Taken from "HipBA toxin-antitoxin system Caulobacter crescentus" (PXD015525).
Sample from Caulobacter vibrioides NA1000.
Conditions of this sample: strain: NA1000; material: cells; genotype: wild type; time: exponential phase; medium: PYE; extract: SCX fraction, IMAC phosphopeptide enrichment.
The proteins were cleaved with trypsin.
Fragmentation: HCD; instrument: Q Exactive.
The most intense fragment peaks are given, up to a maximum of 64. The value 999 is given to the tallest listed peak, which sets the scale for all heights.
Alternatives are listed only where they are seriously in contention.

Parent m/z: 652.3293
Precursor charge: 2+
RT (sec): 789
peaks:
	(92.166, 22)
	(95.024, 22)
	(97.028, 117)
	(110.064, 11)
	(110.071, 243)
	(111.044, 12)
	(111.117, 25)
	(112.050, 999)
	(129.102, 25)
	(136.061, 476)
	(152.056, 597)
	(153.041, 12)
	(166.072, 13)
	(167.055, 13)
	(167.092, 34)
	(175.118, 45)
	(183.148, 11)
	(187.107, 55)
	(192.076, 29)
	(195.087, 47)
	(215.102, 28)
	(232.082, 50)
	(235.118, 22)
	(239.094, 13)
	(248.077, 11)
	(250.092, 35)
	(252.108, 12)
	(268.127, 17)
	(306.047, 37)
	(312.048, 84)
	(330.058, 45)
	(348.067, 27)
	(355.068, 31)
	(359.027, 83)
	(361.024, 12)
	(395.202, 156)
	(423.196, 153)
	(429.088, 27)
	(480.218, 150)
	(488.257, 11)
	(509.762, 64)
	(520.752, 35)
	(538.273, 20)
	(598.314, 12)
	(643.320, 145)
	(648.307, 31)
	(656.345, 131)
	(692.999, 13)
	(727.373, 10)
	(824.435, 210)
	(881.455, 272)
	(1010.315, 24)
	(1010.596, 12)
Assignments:
y11 881.455
immonium H 110.071
y10 824.435
a4 395.202
b4 423.196
b5 480.218
prec-H2O(2+) 643.320
y8 656.345
y12(2+) 509.762
y1 175.118
b13-H2O(2+) 520.752
b7 648.307
y13(2+) 538.273
b3-H2O 268.127
int GHG 252.108
y6 488.257
Possible identities:
1. (fo)-VTGHGPAPAGGGAAR (confidence 0.80)
2. VT(fo)GHGPAPAGGGAAR (confidence 0.05)
Positional isomers that this scan does not fully resolve.
Protein match: Cold shock protein (cspC, D9HP82)
Protein positions: 68-82
Protein's organism: Caulobacter vibrioides